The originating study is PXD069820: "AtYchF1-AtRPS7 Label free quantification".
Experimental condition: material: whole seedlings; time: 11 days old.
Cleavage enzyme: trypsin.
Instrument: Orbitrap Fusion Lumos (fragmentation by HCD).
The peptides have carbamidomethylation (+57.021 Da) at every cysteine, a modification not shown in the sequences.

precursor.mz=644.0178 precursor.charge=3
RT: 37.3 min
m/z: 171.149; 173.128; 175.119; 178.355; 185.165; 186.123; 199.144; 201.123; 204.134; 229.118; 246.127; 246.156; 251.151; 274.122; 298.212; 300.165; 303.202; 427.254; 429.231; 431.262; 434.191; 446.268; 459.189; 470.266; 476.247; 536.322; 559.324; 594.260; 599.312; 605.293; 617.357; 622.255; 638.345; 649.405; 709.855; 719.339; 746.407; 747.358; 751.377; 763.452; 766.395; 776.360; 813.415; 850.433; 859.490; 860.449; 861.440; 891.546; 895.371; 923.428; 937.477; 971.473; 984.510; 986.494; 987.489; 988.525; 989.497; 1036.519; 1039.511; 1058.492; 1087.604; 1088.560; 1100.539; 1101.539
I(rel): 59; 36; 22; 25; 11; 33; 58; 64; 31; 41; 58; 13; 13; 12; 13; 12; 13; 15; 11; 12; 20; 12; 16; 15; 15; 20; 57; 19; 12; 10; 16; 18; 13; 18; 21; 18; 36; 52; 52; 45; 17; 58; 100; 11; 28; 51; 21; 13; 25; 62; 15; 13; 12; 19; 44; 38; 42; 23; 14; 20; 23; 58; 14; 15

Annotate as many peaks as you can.
175.12 y1 +R | 536.32 y4 +ITF | 649.41 y5 +L | 763.45 y6 +N | 891.55 y7 +K | 559.32 y9^2 +PE | 599.31 b5 | 300.17 b5^2 | 813.42 b7 +VD | 1039.51 b9 +PE | 638.35 precursor-17^3

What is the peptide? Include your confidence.
ERIEAVDPEKNLITFR (99%)
Probable co-eluting peptide: SIVEIESVGVAGK [z=2] - 201.12 b2 | 204.13 y2 | 431.26 y5 | 746.41 y8 | 859.49 y9 | 1087.60 y11